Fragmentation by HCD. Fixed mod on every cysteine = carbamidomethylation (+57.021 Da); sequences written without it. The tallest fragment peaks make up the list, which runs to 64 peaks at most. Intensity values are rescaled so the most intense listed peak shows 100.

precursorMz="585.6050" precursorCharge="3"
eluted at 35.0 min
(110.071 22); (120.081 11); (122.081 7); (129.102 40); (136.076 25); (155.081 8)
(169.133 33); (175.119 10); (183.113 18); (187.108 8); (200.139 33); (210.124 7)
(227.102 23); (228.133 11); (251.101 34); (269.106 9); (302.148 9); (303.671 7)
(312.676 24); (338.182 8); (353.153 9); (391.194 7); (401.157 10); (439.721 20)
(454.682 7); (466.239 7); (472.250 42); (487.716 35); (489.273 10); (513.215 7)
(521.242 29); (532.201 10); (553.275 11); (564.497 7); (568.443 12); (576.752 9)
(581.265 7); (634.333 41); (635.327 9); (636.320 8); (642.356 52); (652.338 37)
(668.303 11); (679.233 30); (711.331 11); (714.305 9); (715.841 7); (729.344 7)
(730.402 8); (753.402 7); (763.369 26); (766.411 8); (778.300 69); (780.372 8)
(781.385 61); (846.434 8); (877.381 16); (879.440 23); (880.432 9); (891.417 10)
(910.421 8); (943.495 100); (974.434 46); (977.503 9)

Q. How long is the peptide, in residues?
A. It has 15 residues.

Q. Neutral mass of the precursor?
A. 1753.793 Da, which is the difference m/z − 1.00728 multiplied by 3.

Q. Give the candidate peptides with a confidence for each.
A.
* ISHQSVEPVVM[+15.9949]MHMN	0.85
* ISHQSVEPVVMM[+15.9949]HMN	0.15
Too few site-determining ions to place the modification firmly.

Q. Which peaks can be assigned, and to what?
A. 401.157 -> y3 | 532.201 -> y4 | 679.233 -> y5 | 778.300 -> y6 | 877.381 -> y7 | 974.434 -> y8 | 487.716 -> y8++ | 338.182 -> b3 | 466.239 -> b4 | 553.275 -> b5 | 652.338 -> b6 | 781.385 -> b7 | 391.194 -> b7++ | 439.721 -> b8++ | 977.503 -> b9 | 714.305 -> y6-CH4SO | 910.421 -> y8-CH4SO | 183.113 -> b2-H2O | 634.333 -> b6-H2O | 763.369 -> b7-H2O | 187.108 -> int. SV | 227.102 -> int. EP | 269.106 -> int. MH | 711.331 -> int. PVVM[+15.9949]MH | 110.071 -> imm H

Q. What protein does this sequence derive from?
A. Large proline-rich protein BAG6 (BAG6, P46379), residues 446 to 460.

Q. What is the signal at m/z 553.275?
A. m/z 553.275 is b5: the first 5 residues (ISHQS), charge 1+.

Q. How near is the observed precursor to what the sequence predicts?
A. Theory gives m/z 585.6056; the error is then -1.0 ppm.